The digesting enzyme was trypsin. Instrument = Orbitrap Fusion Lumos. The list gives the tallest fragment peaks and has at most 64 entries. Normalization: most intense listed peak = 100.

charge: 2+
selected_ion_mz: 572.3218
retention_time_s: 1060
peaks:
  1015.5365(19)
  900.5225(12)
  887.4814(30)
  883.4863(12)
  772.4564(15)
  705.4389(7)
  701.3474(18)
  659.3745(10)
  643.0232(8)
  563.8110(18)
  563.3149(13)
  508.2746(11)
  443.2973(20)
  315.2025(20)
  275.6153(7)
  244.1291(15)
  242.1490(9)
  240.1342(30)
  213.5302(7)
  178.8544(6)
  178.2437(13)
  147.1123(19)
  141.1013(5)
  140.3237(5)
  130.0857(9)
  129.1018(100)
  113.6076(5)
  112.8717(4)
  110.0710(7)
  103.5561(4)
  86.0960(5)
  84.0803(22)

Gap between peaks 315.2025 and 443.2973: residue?
gap=128.0948; residue=lysine (K); residue mass=128.0950

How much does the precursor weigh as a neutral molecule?
1142.629 Da, i.e. (m/z − 1.00728) × 2.

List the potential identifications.
KDQLTDKPAK
Match probability: 99%

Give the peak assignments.
129.10 = y1-H2O, 84.08 = Imm-K-NH3, 315.20 = y3, 443.30 = y4, 147.11 = y1, 1015.54 = y9, 563.81 = prec-NH3 2+, 701.35 = b6, 772.46 = y7, 244.13 = b2, 563.31 = prec-H2O 2+, 883.49 = y8-NH3, 900.52 = y8, 508.27 = y9 2+, 659.37 = y6, 130.09 = y1-NH3, 242.15 = internal QL, 86.10 = Imm-L/I

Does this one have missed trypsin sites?
1 in total, after K1.

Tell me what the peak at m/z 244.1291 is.
The peak at m/z 244.1291 is b2: the first 2 residues (KD), charge 1+.

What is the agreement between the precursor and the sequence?
We calculate m/z 572.3220, so the error is -0.4 ppm.

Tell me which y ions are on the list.
y1, y3, y4, y6, y7, y8 and y9.